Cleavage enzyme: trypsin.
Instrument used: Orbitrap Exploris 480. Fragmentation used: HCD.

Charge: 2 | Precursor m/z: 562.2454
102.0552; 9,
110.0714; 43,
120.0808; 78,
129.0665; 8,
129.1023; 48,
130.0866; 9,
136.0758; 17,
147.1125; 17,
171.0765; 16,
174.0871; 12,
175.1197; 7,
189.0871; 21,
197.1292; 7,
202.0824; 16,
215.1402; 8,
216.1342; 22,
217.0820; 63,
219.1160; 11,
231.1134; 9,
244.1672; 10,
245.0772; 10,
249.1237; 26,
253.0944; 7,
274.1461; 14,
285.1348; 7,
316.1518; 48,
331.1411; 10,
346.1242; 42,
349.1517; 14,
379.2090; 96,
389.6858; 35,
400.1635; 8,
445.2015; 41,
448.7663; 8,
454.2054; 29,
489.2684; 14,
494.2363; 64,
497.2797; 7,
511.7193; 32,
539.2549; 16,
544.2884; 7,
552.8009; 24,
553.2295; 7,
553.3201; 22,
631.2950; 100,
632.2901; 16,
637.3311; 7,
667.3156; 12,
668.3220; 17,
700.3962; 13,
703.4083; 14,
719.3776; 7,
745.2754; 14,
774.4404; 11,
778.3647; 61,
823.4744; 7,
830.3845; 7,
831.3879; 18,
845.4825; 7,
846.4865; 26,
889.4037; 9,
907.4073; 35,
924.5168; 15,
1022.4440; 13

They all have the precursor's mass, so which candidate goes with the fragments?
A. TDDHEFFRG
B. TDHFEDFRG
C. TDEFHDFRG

Final answer: C, TDEFHDFRG.

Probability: 99%
Identified fragments: 631.2950 -> y5, 379.2090 -> y3, 120.0808 -> imm. F, 494.2363 -> y4, 217.0820 -> b2, 778.3647 -> y6, 316.1518 -> y5²⁺, 110.0714 -> imm. H, 346.1242 -> b3, 445.2015 -> y7-H2O²⁺, 389.6858 -> y6²⁺, 907.4073 -> y7, 511.7193 -> y8²⁺, 454.2054 -> y7²⁺, 189.0871 -> a2, 745.2754 -> b6, 245.0772 -> internal-DE, 102.0552 -> imm. E, 889.4037 -> y7-H2O, 400.1635 -> internal-FHD, 253.0944 -> internal-HD, 285.1348 -> internal-FH